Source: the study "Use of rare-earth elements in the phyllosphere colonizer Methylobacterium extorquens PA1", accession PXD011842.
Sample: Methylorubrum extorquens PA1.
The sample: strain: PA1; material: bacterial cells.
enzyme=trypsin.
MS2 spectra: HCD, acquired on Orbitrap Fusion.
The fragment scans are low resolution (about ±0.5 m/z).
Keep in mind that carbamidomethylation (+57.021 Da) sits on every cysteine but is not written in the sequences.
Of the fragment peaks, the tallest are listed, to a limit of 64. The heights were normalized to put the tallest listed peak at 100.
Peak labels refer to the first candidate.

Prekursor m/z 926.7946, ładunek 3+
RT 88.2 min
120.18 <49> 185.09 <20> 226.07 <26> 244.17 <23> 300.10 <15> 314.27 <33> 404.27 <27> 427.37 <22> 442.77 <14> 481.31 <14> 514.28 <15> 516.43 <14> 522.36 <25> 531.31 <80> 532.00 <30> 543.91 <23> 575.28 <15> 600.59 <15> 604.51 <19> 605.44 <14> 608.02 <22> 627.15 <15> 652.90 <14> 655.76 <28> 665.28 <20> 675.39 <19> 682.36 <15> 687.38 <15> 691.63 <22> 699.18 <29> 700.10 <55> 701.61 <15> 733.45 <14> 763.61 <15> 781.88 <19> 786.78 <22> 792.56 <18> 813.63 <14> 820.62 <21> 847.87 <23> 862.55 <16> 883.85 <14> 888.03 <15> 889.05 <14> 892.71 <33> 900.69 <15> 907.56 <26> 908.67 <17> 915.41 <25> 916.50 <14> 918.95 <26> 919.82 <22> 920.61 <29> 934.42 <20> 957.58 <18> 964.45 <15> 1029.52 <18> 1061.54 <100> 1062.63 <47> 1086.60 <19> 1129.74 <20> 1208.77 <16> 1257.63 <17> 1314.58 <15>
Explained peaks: y3 +QEK = 404.27; y5 +TV = 604.51; y6 +E = 733.45; y7 +S = 820.62; y8 +S = 907.56; y9 +G = 964.45; y10 +P = 1061.54; y10(2+) = 531.31; y11 +F = 1208.77; b2 +LA = 185.09; b5 +LN[Deamidated]T = 514.28; b9 = 900.69; b10 +E = 1029.52; b11 +G = 1086.60; b14(2+) +LQA = 700.10; b23-H2O(2+) = 1129.74; immonium F = 120.18; y8 M+1 = 908.67; y10 M+1 = 1062.63
Shortlist:
* LALN[Deamidated]TDGTLEGLQAATFPGSSETVQEK - probable, 90%
Mods: deamidation on N4
Formula: C119H192N30O46
Monoisotopic mass: 2777.3607 Da
Mass error: +0.5 ppm
Matched intensity: 40%
Cleavages seen: 14 of 26
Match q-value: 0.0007
From protein: Elongation factor Ts (tsf, A9W4G4)
Residues: 99-125
Species: Methylorubrum extorquens
Stretches of unproven order: L1-A2, L3-T5, D6-L9, L12-A14, A15-T16, T23-V24, Q25-K27